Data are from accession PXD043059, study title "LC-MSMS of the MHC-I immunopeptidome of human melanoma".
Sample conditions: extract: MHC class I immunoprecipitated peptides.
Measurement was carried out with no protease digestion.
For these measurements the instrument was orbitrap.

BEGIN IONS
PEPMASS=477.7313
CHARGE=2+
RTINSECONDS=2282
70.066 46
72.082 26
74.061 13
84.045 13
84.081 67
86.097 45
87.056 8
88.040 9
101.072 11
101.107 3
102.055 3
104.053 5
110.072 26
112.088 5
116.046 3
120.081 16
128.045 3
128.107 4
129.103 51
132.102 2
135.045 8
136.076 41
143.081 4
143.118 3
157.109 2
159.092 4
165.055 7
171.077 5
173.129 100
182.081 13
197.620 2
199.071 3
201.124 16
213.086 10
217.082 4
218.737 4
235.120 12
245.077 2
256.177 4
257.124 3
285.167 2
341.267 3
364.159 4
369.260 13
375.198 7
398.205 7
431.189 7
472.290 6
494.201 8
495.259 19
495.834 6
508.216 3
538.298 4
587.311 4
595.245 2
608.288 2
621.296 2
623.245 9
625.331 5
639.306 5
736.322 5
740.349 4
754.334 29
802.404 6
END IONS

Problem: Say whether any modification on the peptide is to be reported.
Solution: Modifications to report: none.

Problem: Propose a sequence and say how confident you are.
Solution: TVDGSPHEL [98%]

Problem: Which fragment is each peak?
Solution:
70.066,imm. P
72.082,imm. V
74.061,a1
84.045,imm. E-H2O
86.097,imm. L/I
88.040,imm. D
102.055,imm. E
110.072,imm. H
132.102,y1
173.129,a2
201.124,b2
235.120,int(PH)
364.159,int(PHE)
398.205,y3
495.259,y4
621.296,y6-H2O
639.306,y6
736.322,y7-H2O
754.334,y7